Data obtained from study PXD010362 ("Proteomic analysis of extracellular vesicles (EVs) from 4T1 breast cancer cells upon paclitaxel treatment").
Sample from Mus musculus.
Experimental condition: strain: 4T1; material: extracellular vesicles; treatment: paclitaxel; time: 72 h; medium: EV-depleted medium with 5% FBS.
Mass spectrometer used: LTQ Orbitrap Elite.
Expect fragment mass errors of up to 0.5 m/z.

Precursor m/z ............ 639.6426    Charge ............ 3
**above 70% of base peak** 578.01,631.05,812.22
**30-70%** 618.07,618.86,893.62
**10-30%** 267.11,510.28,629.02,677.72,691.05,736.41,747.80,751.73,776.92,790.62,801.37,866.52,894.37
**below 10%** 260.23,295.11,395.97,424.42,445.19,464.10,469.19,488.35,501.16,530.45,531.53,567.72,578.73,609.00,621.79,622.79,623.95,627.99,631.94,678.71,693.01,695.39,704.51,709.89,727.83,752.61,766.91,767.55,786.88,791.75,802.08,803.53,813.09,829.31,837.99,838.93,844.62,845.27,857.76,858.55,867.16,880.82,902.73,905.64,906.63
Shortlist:
- MYELSC(+57.02)YLPQEKDLK: 0.99
Modified residues: carbamidomethylation on C6; Calculated mass: 1915.9060 Da; Cleavages seen: 5 of 14; Protein match: Myoferlin (Myof, Q69ZN7); Protein positions: 1592-1606; Taxon: Mus musculus; Stretches of unproven order: S5-D13, L14-K15
Marked peaks: 812.22 is y13(2+), 893.62 is y14(2+), 747.80 is y12(2+), 691.05 is y11(2+), 267.11 is a2, 295.11 is b2, 260.23 is y2